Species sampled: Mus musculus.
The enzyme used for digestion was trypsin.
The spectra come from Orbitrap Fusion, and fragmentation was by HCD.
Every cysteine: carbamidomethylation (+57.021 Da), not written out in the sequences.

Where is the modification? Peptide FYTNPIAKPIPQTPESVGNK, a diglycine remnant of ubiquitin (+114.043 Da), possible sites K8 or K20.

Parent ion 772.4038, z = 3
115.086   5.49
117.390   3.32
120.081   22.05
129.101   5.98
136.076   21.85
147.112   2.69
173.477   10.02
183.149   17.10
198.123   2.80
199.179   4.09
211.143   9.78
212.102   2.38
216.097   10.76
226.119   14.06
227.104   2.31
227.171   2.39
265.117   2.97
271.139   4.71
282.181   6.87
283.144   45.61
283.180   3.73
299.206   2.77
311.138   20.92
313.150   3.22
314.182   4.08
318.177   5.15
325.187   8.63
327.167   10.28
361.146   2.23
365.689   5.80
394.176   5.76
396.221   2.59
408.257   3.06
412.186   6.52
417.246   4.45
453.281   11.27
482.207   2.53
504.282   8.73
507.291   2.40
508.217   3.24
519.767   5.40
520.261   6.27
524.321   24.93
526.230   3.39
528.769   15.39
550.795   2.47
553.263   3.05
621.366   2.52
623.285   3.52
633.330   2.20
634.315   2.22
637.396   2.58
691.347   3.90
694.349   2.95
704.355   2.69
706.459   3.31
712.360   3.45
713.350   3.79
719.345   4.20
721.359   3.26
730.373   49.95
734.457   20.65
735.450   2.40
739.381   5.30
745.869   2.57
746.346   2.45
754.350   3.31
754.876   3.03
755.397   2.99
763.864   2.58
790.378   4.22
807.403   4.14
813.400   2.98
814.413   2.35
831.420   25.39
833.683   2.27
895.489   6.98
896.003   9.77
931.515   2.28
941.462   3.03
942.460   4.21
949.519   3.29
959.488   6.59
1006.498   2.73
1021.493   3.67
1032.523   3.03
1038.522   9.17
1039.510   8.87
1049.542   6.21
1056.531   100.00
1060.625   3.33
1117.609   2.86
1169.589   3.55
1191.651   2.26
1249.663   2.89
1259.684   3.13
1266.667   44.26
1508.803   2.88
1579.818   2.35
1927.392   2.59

K8 carries the modification: FYTNPIAK(gg)PIPQTPESVGNK. Localization to K8 is in line with y7 at 730.373, y10 at 1056.531 and y12 at 1266.667; localization to K20 is not.

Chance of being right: 0.99
Ions assigned:
mz,ion
1056.531,y10
730.373,y7
283.144,a2
1266.667,y12
831.420,y8
524.321,PIAK(gg) internal
120.081,imm F
136.076,imm Y
311.138,b2
734.457,PIAK(gg)PI internal
183.149,PI-CO internal
528.769,y10++
226.119,PQ internal
453.281,K(gg)PI internal
216.097,TN internal
327.167,PQT internal
211.143,PI internal
1038.522,y10-H2O
1039.510,y10-NH3
504.282,y5
325.187,NPI internal
895.489,y16++
282.181,PIA internal
412.186,b3
520.261,y10-NH3++
1049.542,b8
129.101,y1-H2O
365.689,y7++
394.176,b3-H2O
519.767,y10-H2O++
318.177,y3
271.139,VGN internal
417.246,y4
790.378,b7-NH3
942.460,y9-NH3
719.345,b6-NH3
807.403,b7
314.182,AK(gg) internal
713.350,y7-NH3
623.285,b5
712.360,y7-H2O
526.230,b4
508.217,b4-H2O
313.150,TNP internal
1259.684,b10
553.263,PQTPE internal
941.462,y9-H2O
1032.523,b8-NH3
265.117,YT internal
1508.803,y13
198.123,PQ-CO internal
147.112,y1
396.221,NPIA internal
212.102,NP internal
227.104,PE internal